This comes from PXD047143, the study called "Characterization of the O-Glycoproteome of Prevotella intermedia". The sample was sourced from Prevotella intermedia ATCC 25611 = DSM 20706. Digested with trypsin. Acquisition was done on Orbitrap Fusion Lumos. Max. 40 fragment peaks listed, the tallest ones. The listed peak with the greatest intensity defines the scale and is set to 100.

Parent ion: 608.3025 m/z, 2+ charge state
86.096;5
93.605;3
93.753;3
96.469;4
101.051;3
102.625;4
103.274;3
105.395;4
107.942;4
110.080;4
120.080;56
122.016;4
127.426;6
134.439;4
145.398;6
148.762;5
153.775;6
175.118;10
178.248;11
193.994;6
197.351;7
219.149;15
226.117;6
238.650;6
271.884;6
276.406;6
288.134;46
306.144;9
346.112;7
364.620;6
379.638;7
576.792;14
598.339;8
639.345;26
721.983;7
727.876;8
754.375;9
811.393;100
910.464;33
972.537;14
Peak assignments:
y1: 175.118
y5: 639.345
y6: 754.375
y7: 811.393
y8: 910.464
b3: 306.144
b3-H2O: 288.134
Imm-L/I: 86.096
Imm-F: 120.080
Candidate sequences:
  ASFVGDYTLSR (99%)
Elemental formula: C54H82N14O18 | Precursor error: -2.2 ppm | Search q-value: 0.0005